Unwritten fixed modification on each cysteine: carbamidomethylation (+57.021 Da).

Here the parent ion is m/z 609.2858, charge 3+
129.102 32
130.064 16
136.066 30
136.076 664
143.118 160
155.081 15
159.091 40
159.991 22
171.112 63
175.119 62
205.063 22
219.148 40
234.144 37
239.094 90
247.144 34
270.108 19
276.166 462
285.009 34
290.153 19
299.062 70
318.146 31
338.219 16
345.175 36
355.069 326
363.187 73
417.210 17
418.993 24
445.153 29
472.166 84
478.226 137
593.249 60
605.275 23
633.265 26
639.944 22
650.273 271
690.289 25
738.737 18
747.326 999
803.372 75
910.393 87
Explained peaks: y1 = 175.119; y2 = 276.166; y4 = 478.226; y5 = 593.249; y6 = 650.273; y7 = 747.326; y8 = 910.393; b2 = 171.112; b5 = 633.265; b6 = 690.289; b7 = 803.372; a2 = 143.118; a5 = 605.275; int PG = 155.081; int M[+15.9949]G = 205.063; int PGD = 270.108; int M[+15.9949]GI = 318.146; int PGDSD = 472.166; imm Y = 136.076; imm W = 159.091
Likeliest peptide: GLEWM[+15.9949]GIIYPGDSDTR
How sure: secure, 98%
Modifications: oxidation on M5
Chemical formula: C80H120N20O27S
Precursor error: +0.2 ppm
Explained intensity: 77%
Backbone bonds with an ion: 11 of 15
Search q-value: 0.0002
Source protein: Immunoglobulin heavy variable 5-51 (IGHV5-51, A0A0C4DH38)
Protein positions: 63-78
Taxon: Homo sapiens
Neutral mass: 1824.836 Da
Order not shown by the fragments: G1-L2, E3-M5, S13-D14

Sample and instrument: The sample was prepared from Homo sapiens. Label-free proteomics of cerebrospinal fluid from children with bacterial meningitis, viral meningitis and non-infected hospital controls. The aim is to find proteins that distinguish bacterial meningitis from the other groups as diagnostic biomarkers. Sample conditions: material: cerebrospinal fluid. Enzymatic digestion was performed using trypsin. Analysis was carried out on Q Exactive. Processing: isotope clusters collapsed and converted to charge 1; other peaks left as measured.